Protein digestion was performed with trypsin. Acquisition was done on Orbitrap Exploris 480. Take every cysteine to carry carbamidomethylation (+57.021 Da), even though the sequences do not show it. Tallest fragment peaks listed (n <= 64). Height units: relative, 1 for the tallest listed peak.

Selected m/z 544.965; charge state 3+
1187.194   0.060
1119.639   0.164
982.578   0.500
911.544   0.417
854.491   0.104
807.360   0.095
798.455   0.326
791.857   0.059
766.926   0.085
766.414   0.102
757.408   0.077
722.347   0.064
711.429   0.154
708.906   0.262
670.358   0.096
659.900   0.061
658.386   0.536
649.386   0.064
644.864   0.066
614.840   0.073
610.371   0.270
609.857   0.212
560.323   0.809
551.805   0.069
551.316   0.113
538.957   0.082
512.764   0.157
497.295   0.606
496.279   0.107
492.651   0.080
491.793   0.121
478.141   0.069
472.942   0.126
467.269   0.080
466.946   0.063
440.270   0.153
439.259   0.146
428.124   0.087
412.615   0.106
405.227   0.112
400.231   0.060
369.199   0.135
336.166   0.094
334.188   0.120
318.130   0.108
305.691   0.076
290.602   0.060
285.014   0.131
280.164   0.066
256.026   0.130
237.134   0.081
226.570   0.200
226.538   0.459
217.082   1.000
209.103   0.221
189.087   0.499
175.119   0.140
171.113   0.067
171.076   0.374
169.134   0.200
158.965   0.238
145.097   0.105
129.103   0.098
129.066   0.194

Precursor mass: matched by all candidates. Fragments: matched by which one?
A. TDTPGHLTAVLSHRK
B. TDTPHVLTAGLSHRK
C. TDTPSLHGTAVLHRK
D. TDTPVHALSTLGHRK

Candidate D.

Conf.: confident, 99%
Ions assigned:
y1-H2O 129.103
internal LG 171.113
a2 189.087
internal HA 209.103
b2 217.082
internal VH 237.134
y5++ 305.691
b3 318.130
internal PVH 334.188
internal PVHA 405.227
y12+++ 439.259
y3 440.270
y13+++ 472.942
y9++ 491.793
y4 497.295
parent-H2O+++ 538.957
y10-H2O++ 551.316
y10-NH3++ 551.805
y10++ 560.323
y11++ 609.857
y5 610.371
y12-H2O++ 649.386
y12++ 658.386
y13++ 708.906
y6 711.429
b7 722.347
y14-H2O++ 757.408
y14++ 766.414
y7 798.455
y8 911.544
y9 982.578
y10 1119.639